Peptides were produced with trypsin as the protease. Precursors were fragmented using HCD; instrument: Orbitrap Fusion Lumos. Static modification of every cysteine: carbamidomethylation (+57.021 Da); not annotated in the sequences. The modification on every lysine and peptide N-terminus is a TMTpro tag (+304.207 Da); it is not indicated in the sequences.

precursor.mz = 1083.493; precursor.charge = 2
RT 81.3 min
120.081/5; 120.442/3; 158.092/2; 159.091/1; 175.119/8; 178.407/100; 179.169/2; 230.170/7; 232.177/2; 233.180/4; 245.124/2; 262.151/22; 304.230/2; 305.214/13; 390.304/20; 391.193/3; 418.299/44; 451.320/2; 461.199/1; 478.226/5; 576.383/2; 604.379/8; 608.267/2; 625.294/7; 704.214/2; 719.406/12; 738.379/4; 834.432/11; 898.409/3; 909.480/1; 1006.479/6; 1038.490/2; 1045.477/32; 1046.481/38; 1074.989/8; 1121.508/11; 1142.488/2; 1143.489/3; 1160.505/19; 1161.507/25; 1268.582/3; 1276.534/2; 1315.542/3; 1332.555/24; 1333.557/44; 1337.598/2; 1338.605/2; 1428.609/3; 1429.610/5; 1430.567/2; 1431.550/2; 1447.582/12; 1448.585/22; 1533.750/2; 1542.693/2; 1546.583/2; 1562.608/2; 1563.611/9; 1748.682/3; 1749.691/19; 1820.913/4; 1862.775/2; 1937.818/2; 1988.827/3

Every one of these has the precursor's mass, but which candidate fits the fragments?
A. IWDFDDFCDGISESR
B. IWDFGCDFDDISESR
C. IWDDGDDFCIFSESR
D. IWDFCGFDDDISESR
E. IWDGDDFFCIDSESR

The answer is C, IWDDGDDFCIFSESR. Matching the b and y ions to the spectrum gives 10 for A, 10 for B, 21 for C, 10 for D and 12 for E.

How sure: very strong, 99%
Ion assignments:
418.299 b1
1046.481 y8 M+1
1045.477 y8
1161.507 y9 M+1
1332.555 y11
262.151 y2
390.304 a1
1160.505 y9
305.214 tag ion
719.406 b3
1447.582 y12
834.432 b4
1121.508 b7
175.119 y1
604.379 b2
1074.989 prec-NH3²⁺
625.294 y5
1006.479 b6
478.226 y4
1429.610 b9 M+1
120.081 imm F
738.379 y6
1268.582 b8
898.409 y7
1748.682 y14
1428.609 b9
1143.489 y9-NH3
391.193 y3
1430.567 y12-NH3
576.383 a2
245.124 y2-NH3
608.267 y5-NH3
1562.608 y13
1142.488 y9-H2O
158.092 y1-NH3
461.199 y4-NH3
159.091 imm W